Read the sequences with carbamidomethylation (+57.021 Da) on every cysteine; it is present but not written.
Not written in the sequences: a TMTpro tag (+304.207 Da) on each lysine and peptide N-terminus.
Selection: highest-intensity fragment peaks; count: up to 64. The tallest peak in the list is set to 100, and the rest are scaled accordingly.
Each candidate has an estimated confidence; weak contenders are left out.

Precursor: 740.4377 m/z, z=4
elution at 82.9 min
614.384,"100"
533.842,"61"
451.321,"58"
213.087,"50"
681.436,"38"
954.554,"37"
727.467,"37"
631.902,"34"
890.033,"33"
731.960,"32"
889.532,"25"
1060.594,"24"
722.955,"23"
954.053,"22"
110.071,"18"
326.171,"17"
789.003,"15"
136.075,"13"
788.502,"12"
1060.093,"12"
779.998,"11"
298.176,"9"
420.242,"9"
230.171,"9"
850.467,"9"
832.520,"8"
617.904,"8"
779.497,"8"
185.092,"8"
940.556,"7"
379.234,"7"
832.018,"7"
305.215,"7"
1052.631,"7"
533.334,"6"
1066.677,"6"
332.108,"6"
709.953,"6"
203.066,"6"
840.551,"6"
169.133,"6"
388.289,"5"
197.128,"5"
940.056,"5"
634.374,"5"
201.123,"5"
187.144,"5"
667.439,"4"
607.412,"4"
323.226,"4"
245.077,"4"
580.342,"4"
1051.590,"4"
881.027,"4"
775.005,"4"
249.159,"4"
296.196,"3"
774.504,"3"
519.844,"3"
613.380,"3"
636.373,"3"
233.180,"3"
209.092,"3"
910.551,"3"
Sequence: DLTKPVVTISDEPDILYK
Confidence in the match: 99%
Modifications: only the fixed ones
Calculated mass: 2957.7147 Da
Taxon: Homo sapiens
Residues whose order the peaks leave open: L2-T3, P5-V6, P13-D14
Fragment assignments: y1 451.321, y2 614.384, y3 727.467, y4 840.551, y6 1052.631, b1 420.242, b3 634.374, b4 1066.677, b4^2+ 533.842, b6^2+ 631.902, b7^2+ 681.436, b8^2+ 731.960, b9^2+ 788.502, b10^2+ 832.018, b11^2+ 889.532, b12^2+ 954.053, b14^2+ 1060.093, b8-H2O^2+ 722.955, b9-H2O^2+ 779.497, PV-CO internal 169.133, PD-CO internal 185.092, PV internal 197.128, VT internal 201.123, SD internal 203.066, PD internal 213.087, DE internal 245.077, PVV internal 296.196, PDI internal 326.171, SDE internal 332.108, imm(Y) 136.075, cleaved tag 305.215, b9-H2O^2+ 13C 779.998, b9^2+ 13C 789.003, b10^2+ 13C 832.520, b11^2+ 13C 890.033, b12^2+ 13C 954.554, b14^2+ 13C 1060.594

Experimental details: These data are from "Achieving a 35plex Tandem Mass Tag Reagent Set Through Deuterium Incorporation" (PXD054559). Sample source (organism): Homo sapiens. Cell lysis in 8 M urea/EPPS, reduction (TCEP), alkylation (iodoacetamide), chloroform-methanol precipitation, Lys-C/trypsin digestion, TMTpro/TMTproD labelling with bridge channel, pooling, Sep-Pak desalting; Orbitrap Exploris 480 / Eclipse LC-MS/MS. Digestion enzyme: trypsin. Peptide fragmentation: HCD.